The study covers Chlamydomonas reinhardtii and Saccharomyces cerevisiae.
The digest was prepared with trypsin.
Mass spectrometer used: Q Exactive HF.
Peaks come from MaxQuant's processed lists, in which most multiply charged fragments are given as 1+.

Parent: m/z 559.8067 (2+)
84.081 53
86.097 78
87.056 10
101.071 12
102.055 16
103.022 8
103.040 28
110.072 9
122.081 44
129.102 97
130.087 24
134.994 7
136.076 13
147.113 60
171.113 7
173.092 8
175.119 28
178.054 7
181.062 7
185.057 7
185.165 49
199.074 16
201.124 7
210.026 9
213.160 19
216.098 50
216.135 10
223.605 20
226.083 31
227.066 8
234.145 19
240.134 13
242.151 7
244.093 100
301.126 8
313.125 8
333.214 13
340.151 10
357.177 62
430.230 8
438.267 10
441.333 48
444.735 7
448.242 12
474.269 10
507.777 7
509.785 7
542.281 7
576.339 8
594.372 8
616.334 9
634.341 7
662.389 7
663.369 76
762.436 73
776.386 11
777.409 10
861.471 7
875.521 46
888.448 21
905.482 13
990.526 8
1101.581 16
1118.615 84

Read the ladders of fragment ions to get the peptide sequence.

The precursor ion at m/z 559.8067 carries charge 2+, so its neutral mass is 1117.599 Da.

For the y series, read from the C-terminus and start from water plus a proton (19.018):
y1 147.113: +128.095 = K
y3 333.214: +186.101 = perhaps S + V (order unknown)
y4 448.242: +115.028 = D
y5 576.339: +128.097 = K
y6 663.369: +87.030 = S
y7 762.436: +99.067 = V
y8 875.521: +113.085 = L/I
What is left from the last y ion to MH+: 243.09 = perhaps D + Q, or E + N, or G + W (order unknown)

b-ion series, N-terminus onward, starting at 1.007 (a proton):
b2 244.093: +243.086 = perhaps D + Q, or E + N, or G + W (order unknown)
b3 357.177: +113.084 = L/I

The steps fix [gap 243.086]LVSKD[gap 186.101]K, where a mass stands for residues that they leave open. L is written for L/I.

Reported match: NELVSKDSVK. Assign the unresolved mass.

NE accounts for the 243.086 gap (calc. 243.086).
SV accounts for the 186.101 gap (calc. 186.100).
Total: 1117.598 Da calculated, 1117.599 Da from the precursor.

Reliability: 98%
Ion assignments: immonium K-NH3 (84.08) | immonium L/I (86.10) | a1 (87.06) | immonium E (102.06) | y1-H2O (129.10) | y1-NH3 (130.09) | y1 (147.11) | int LV-CO (185.17) | int LV (213.16) | a2 (216.10) | int SK (216.14) | b2-H2O (226.08) | b2-NH3 (227.07) | b2 (244.09) | y3 (333.21) | b3-NH3 (340.15) | b3 (357.18) | y4-H2O (430.23) | y8 2+ (438.27) | y4 (448.24) | y5 (576.34) | y6 (663.37) | y7 (762.44) | y8 (875.52)